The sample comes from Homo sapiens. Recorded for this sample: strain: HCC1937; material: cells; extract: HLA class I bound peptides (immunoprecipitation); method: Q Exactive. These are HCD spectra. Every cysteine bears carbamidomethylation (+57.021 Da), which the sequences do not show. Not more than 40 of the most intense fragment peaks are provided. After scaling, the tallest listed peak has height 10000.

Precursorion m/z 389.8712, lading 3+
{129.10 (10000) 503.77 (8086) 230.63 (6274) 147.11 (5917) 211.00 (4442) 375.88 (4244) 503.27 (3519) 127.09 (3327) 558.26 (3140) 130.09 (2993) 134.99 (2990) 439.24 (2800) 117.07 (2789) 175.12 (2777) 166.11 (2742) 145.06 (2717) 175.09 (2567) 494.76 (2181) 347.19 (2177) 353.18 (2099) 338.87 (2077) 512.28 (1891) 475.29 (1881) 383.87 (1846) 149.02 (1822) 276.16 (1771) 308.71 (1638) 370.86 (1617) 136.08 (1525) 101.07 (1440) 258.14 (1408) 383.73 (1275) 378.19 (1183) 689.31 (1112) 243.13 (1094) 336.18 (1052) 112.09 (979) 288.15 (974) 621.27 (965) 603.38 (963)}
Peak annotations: 101.07 is immonium Q | 117.07 is a2 | 129.10 is y1-H2O | 130.09 is y1-NH3 | 136.08 is immonium Y | 145.06 is b2 | 147.11 is y1 | 258.14 is y2-H2O | 276.16 is y2 | 347.19 is y3 | 383.73 is y6 2+ | 383.87 is precursor-H2O 3+ | 439.24 is y7-H2O 2+ | 475.29 is y4 | 503.27 is y8-H2O 2+ | 503.77 is y8-NH3 2+ | 512.28 is y8 2+ | 603.38 is y5
Best match: GSQEYKKAEK
Posterior probability: 99%
Alternatives: none close
Calculated mass: 1166.5932 Da; Precursor mass error: -1.2 ppm; Bonds covered: 7 of 9; Protein match: Probable serine carboxypeptidase CPVL (CPVL, Q9H3G5); Species: Homo sapiens; Measured neutral mass: 1166.592 Da